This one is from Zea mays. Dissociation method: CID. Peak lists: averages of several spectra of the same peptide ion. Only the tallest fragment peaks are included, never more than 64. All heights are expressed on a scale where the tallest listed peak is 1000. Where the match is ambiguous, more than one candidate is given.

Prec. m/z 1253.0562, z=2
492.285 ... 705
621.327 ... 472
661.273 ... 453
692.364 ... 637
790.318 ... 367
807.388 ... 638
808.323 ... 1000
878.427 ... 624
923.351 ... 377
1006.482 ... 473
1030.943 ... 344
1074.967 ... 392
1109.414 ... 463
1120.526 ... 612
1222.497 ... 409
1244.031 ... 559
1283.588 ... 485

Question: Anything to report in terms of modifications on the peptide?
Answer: Yes, it has deamidation on N8.

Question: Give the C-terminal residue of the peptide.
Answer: Arginine, R.

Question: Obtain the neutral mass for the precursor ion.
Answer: 2504.098 Da, obtained as 2 × (m/z − 1.00728).

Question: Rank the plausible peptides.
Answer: EDISSFEN(+0.98)GEIYNQADAEGFIR
Reliability: almost certain, 99%
Alternatives: nothing close

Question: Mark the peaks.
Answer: 492.285 y(4)+ | 621.327 y(5)+ | 661.273 b(6)-H2O+ | 692.364 y(6)+ | 790.318 b(7)-H2O+ | 807.388 y(7)+ | 808.323 b(7)+ | 878.427 y(8)+ | 923.351 b(8)+ | 1006.482 y(9)+ | 1030.943 y(18)++ | 1109.414 b(10)+ | 1120.526 y(10)+ | 1222.497 b(11)+ | 1244.031 precursor-H2O++ | 1283.588 y(11)+

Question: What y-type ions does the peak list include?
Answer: y4, y5, y6, y7, y8, y9, y10, y11 and y18.

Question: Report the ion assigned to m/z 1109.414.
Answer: m/z 1109.414 corresponds to b(10)+, i.e. the first 10 residues (EDISSFENGE), charge 1+.

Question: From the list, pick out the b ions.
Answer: b7, b8, b10 and b11.

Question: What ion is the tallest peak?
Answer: m/z 808.323 is due to b(7)+, that is, the first 7 residues (EDISSFE), charge 1+.